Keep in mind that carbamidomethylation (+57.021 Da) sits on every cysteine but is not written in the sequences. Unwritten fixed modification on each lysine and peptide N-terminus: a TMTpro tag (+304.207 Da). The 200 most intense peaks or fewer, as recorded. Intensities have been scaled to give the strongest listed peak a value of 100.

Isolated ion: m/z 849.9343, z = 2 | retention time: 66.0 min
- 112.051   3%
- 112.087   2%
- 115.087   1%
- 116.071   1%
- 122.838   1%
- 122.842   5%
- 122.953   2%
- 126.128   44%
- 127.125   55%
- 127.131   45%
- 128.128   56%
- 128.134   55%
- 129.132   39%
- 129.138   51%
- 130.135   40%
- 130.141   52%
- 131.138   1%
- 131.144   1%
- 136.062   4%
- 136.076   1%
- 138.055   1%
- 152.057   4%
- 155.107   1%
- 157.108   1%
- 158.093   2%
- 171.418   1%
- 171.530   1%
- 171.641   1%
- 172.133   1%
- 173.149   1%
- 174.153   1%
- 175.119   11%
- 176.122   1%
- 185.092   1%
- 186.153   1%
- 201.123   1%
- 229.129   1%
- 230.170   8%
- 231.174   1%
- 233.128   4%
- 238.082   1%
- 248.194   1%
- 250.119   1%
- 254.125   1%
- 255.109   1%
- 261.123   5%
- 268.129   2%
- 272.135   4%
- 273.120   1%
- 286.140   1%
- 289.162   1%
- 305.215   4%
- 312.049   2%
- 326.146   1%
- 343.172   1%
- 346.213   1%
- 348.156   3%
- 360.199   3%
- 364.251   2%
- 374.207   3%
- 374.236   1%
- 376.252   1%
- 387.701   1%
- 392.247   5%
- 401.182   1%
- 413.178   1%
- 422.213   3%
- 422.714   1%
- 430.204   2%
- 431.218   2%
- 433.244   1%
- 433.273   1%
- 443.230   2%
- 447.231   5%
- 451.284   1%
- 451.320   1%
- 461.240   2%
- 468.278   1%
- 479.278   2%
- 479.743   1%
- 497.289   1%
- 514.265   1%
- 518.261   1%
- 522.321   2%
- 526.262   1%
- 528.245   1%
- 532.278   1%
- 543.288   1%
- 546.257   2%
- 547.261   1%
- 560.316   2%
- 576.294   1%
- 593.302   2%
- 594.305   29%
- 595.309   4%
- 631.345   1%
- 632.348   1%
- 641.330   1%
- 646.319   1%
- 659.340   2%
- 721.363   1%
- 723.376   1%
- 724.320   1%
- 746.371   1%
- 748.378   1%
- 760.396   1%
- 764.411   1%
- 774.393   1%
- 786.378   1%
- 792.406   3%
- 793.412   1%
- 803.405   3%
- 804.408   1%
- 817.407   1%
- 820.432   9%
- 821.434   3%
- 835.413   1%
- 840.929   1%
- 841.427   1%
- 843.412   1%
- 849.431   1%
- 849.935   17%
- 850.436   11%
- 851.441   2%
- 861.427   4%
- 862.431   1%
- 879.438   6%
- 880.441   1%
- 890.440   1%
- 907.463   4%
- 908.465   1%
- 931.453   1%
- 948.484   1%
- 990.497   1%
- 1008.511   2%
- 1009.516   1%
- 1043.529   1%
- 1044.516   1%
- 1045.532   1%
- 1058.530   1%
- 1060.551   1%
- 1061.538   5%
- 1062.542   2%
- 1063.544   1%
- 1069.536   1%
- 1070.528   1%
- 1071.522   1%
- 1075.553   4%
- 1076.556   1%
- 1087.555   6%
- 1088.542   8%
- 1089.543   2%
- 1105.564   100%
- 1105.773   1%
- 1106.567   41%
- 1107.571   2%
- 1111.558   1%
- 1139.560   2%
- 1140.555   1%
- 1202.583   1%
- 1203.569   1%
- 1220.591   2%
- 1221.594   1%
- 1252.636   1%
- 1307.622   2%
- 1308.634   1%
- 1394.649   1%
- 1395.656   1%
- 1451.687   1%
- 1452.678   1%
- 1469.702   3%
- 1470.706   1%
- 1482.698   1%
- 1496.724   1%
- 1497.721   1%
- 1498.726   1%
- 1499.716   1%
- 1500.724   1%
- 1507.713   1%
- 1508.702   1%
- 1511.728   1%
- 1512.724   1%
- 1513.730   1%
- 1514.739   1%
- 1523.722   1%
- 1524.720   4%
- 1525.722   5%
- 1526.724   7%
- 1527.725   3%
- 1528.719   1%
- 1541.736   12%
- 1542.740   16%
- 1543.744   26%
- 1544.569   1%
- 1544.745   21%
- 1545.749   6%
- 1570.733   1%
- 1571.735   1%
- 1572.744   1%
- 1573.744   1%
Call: SSDPTSPYISANR (prob. 99%)
Chemical formula: C66[13C]7H116N18[15N]2O26 | Calculated monoisotopic mass: 1697.8545 Da | Mass error: -0.3 ppm | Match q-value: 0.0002 | Protein: Isoform 6 of Protein phosphatase 1 regulatory subunit 12B (PPP1R12B, O60237-6) | Residues: 562-574 | Species: Homo sapiens | Neutral mass: 1697.854 Da
Peak assignments:
112.087 immonium R-NH3
126.128 reporter
127.125 reporter
127.131 reporter
128.128 reporter
128.134 reporter
129.132 reporter
129.138 reporter
130.135 reporter
130.141 reporter
131.138 reporter
131.144 reporter
136.076 immonium Y
157.108 y1-H2O
158.093 y1-NH3
175.119 y1
176.122 y1 isotope
185.092 internal SP
201.123 internal IS
233.128 internal PY-CO
255.109 internal SAN-H2O
261.123 internal PY
268.129 internal PTS-H2O
272.135 y2-NH3
273.120 internal SAN
286.140 internal PTS
289.162 y2
305.215 cleaved tag
343.172 y3-NH3
348.156 internal SPY
360.199 y3
364.251 a1
374.207 internal PYI
392.247 b1
430.204 y4-NH3
447.231 y4
451.284 a2
461.240 internal SPYI
479.278 b2
532.278 internal PYISA
543.288 y5-NH3
546.257 internal PTSPY
547.261 internal PTSPY isotope
560.316 y5
576.294 b3-H2O
594.305 b3
595.309 b3 isotope
646.319 internal PYISAN
659.340 internal PTSPYI
723.376 y6
764.411 a5
774.393 b5-H2O
792.406 b5
793.412 b5 isotope
803.405 y7-NH3
804.408 y7-NH3 isotope
820.432 y7
821.434 y7 isotope
840.929 p-H2O++
841.427 p-H2O++ isotope
849.935 p++
850.436 p++ isotope
851.441 a6
861.427 b6-H2O
862.431 b6-H2O isotope
879.438 b6
880.441 b6 isotope
890.440 y8-NH3
907.463 y8
908.465 y8 isotope
990.497 y9-H2O
1008.511 y9
1009.516 y9 isotope
1087.555 y10-H2O
1088.542 y10-NH3
1089.543 y10-NH3 isotope
1105.564 y10
1106.567 y10 isotope
1107.571 y10 2nd isotope
1111.558 a8
1139.560 b8
1140.555 b8 isotope
1202.583 y11-H2O
1203.569 y11-NH3
1220.591 y11
1221.594 y11 isotope
1252.636 b9
1307.622 y12
1308.634 y12 isotope
1507.713 b12-NH3

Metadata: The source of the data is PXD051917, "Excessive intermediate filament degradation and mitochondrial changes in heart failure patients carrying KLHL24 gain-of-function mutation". Sample source (organism): Homo sapiens. Digestion enzyme: trypsin. For these measurements the instrument was Orbitrap Exploris 480 and fragmentation was done by HCD.